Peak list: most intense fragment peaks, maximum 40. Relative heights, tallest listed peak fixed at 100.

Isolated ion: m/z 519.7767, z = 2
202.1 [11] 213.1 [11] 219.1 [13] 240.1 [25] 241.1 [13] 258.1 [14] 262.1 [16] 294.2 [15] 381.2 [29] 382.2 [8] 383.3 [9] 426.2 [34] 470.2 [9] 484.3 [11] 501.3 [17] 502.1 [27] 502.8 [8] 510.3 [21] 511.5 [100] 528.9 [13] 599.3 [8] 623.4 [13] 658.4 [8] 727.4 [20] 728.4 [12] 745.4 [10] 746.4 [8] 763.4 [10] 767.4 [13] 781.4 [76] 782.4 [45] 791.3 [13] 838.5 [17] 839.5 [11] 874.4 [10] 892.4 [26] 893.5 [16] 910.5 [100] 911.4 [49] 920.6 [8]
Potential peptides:
- KEGTIESFK (confidence 0.99)
Modifications: none
Chemical formula: C46H75N11O16
Precursor error: -0.5 ppm
Share of listed intensity explained: 56%
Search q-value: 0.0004
Source protein: Metallo-hydrolase/oxidoreductase superfamily protein (T3M22.5, Q9C535)
Protein's organism: Arabidopsis thaliana
Peak assignments:
  294.2 y(2)
  381.2 y(3)
  510.3 y(4)
  623.4 y(5)
  781.4 y(7)
  910.5 y(8)
  258.1 b(2)
  658.4 b(6)
  745.4 b(7)
  892.4 b(8)
  763.4 y(7)-H2O
  240.1 b(2)-H2O
  727.4 b(7)-H2O
  874.4 b(8)-H2O
  501.3 a(5)
  782.4 y(7) 13C
  911.4 y(8) 13C

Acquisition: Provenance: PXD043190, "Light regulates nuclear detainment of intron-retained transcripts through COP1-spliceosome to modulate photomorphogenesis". Material from Arabidopsis thaliana was analysed. Recorded for this sample: genotype: DCS5 overexpression (YFP tag); treatment: immunoprecipitation bait DCS5 (YFP tag). The digesting enzyme was trypsin. Spectra were acquired by HCD fragmentation; the instrument was Orbitrap Fusion. The fragment scans are low resolution (about ±0.5 m/z).